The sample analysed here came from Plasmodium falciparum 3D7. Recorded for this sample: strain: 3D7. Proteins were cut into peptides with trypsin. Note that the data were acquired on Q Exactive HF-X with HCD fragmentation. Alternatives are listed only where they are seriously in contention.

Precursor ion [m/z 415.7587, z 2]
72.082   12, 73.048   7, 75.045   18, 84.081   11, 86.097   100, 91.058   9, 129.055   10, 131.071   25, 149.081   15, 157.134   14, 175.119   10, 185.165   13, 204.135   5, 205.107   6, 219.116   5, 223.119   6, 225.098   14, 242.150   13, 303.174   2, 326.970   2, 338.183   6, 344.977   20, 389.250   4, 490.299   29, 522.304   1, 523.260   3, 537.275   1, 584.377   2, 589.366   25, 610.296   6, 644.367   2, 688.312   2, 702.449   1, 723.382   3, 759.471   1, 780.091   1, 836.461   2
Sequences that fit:
* AGIVTTLR | high, 99%
Modifications: none | Monoisotopic mass: 829.5022 Da | Precursor mass error: +0.8 ppm | Cleavages seen: 6 of 7 | Neutral mass: 829.503 Da | Residues whose order the peaks leave open: T6-L7
Peak identities:
* 175.12 = y1
* 389.25 = y3
* 490.30 = y4
* 589.37 = y5
* 702.45 = y6
* 759.47 = y7
* 242.15 = b3
* 72.08 = immonium V
* 86.10 = immonium L/I